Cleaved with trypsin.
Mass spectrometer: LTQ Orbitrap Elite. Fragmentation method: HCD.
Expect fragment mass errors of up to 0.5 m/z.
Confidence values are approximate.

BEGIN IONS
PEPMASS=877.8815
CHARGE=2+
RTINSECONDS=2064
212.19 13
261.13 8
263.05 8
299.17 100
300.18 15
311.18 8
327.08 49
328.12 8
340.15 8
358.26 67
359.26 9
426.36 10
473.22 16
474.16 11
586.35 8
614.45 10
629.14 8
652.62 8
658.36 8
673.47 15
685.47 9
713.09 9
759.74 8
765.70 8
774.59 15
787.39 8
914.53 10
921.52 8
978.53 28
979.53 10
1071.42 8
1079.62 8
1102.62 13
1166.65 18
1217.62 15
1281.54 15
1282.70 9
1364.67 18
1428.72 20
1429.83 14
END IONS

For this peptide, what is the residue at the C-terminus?
It is lysine (K).

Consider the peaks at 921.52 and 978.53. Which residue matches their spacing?
It works out to 57.01, which fits glycine (G) (residue mass 57.02).

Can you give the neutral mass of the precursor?
1753.748 Da, the result of (m/z minus 1.00728) times 2.

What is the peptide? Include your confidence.
* YYFDSTGM[Oxidation]TSLDPNK (0.99)

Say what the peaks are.
mz,ion
261.13,y2
299.17,a2
327.08,b2
340.15,y3-H2O
358.26,y3
359.26,y3 M+1
473.22,y4
586.35,y5
658.36,b5-H2O
673.47,y6
774.59,y7
787.39,y14-H2O++
921.52,y8
978.53,y9
979.53,y9 M+1
1079.62,y10
1166.65,y11
1281.54,y12
1428.72,y13
1429.83,y13 M+1

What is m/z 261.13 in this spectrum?
m/z 261.13 = y2; the last 2 residues (NK), charge 1+.

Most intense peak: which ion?
m/z 299.17 = a2; the first 2 residues (YY), charge 1+, minus CO.

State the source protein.
Glucanase (cel9P, Q0PRM9, Ruminiclostridium cellulolyticum), residues 584 to 598.

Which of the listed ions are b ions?
b2.